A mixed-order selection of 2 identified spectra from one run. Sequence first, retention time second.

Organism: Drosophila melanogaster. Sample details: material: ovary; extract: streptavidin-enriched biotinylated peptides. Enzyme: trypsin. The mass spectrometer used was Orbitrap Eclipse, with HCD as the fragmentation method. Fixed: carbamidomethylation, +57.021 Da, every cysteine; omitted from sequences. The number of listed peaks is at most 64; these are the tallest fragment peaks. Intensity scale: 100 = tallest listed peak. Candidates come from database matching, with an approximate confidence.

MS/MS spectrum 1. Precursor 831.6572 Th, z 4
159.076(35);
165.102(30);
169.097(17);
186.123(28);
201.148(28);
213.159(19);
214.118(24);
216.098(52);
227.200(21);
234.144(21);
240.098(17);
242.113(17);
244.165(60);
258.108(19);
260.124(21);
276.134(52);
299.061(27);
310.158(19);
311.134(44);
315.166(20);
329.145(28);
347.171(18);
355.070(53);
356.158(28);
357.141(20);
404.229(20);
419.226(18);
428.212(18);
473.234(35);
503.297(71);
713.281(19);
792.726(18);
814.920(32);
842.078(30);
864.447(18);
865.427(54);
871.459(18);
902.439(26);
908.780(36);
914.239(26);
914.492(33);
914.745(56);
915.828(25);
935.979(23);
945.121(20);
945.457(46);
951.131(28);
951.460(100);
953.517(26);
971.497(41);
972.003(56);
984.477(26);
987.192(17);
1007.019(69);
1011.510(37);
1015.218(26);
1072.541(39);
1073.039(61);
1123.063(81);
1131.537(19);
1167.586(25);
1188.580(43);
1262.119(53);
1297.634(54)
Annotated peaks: y(2) at 234.144 | y(4) at 419.226 | y(12) at 1131.537 | y(16)^2 at 814.920 | y(17)^2 at 871.459 | y(18)^2 at 935.979 | y(19)^2 at 971.497 | y(20)^2 at 1007.019 | y(21)^2 at 1072.541 | y(22)^2 at 1123.063 | y(23)^2 at 1188.580 | y(23)^3 at 792.726 | y(24)^2 at 1262.119 | y(25)^2 at 1297.634 | y(25)^3 at 865.427 | y(27)^3 at 951.131 | b(2) at 159.076 | b(3) at 260.124 | b(5) at 473.234 | b(3)-18 at 242.113 | b(4)-18 at 356.158 | b(4)-17 at 357.141 | int. EQA-18 at 311.134 | int. TNV at 315.166 | int. EQA at 329.145 | int. QAF at 347.171 | int. VEQA at 428.212 | y(19)^2 13C at 972.003 | y(21)^2 13C at 1073.039
Leading candidate: SATNVEQAFMTMAAEIKNRVGPPSSATDNASK
How sure: confident
Also possible: nothing close
Eluted at 67.0 min

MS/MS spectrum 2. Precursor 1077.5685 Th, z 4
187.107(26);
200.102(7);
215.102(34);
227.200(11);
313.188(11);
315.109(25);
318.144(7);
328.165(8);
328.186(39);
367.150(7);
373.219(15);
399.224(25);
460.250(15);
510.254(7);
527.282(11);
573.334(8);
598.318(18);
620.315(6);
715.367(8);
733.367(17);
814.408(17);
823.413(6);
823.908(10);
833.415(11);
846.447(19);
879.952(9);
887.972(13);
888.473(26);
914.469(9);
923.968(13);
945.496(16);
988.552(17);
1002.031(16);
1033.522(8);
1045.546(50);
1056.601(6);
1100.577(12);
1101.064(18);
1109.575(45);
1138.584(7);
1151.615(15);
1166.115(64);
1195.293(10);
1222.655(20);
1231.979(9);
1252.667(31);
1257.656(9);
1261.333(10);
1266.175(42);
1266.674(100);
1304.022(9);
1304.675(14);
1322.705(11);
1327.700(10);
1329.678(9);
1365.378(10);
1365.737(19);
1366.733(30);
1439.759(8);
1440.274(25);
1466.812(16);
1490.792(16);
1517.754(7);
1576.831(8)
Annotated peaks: y(3) at 373.219 | y(4) at 460.250 | y(5) at 573.334 | y(6) at 733.367 | y(7) at 846.447 | y(15)^2 at 887.972 | y(16)^2 at 945.496 | y(17)^2 at 1002.031 | y(20)^2 at 1166.115 | y(21)^2 at 1222.655 | y(22)^2 at 1266.175 | y(23)^2 at 1322.705 | y(25)^2 at 1439.759 | b(2) at 215.102 | b(3) at 328.186 | b(4) at 399.224 | b(5) at 527.282 | b(6) at 598.318 | b(15)^2 at 715.367 | b(21)^2 at 1045.546 | b(22)^2 at 1109.575 | b(5)-17 at 510.254 | b(12)-18 at 1138.584 | b(13)-18^2 at 620.315 | b(17)-18^2 at 823.413 | b(17)-17^2 at 823.908 | b(18)-18^2 at 879.952 | b(19)-17^2 at 923.968 | b(22)-18^2 at 1100.577 | b(22)-17^2 at 1101.064 | a(2) at 187.107 | int. AQ at 200.102 | int. IAQ at 313.188 | y(15)^2 13C at 888.473 | y(22)^2 13C at 1266.674
Leading candidate: DVIAQAQSGTGKTATFSISILQSLDTTLRETQVLCLSPTR
How sure: confident
Also possible: nothing close
Eluted at 85.6 min